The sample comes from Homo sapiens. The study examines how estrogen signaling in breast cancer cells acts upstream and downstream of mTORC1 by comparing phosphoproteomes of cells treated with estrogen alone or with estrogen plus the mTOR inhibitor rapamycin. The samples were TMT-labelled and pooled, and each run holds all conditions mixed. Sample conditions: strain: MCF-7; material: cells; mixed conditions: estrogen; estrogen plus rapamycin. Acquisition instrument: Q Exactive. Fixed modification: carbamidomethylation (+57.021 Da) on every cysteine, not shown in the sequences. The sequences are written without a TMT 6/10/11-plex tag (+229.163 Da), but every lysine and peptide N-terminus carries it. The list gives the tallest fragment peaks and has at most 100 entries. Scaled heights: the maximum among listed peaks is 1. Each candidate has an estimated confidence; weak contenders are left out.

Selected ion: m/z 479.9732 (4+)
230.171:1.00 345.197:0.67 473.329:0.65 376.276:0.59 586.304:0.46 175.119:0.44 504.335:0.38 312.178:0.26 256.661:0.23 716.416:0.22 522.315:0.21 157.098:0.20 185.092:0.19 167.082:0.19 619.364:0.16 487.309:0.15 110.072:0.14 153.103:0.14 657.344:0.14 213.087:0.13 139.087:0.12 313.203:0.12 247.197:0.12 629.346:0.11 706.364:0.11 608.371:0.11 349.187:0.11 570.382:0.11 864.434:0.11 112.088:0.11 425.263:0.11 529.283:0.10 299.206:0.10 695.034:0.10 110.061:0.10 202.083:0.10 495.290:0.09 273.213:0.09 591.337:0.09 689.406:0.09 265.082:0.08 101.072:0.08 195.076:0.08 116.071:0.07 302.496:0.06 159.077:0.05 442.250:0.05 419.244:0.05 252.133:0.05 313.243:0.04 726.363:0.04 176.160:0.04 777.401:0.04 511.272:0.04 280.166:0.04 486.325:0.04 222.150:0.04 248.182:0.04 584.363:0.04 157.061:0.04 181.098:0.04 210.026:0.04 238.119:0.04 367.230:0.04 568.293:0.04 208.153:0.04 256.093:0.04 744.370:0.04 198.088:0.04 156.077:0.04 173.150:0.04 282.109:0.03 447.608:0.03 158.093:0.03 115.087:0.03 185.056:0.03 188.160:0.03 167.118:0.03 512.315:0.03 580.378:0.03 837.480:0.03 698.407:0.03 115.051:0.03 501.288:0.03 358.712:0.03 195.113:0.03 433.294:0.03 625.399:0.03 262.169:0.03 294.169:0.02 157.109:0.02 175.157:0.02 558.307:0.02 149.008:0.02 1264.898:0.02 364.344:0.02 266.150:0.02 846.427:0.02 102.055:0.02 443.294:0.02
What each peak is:
mz,ion
175.119,y1+
312.178,y2+
425.263,y3+
522.315,y4+
345.197,b1+
442.250,b2+
529.283,b3+
586.304,b4+
657.344,b5+
744.370,b6+
157.109,y1-H2O+
158.093,y1-NH3+
294.169,y2-H2O+
591.337,y5-H3PO4+
706.364,y6-H3PO4+
777.401,y7-H3PO4+
864.434,y8-H3PO4+
511.272,b3-H2O+
568.293,b4-H2O+
726.363,b6-H2O+
501.288,a3+
558.307,a4+
629.346,a5+
110.072,imm H
112.088,imm R-NH3
230.171,whole tag
ID: DPSGASNPSADS[Phospho]PLHR, 0.98
Modifications: phosphorylation on S12; Chemical formula: C73[13C]4H123N23[15N]O31P; Calculated mass: 1915.8628 Da; Mass error: +0.5 ppm; Matched intensity: 41%; Source protein: Hepatocyte nuclear factor 3-alpha (FOXA1, P55317); Position in protein: 296-311; Neutral mass: 1915.864 Da; Stretches of unproven order: N7-S12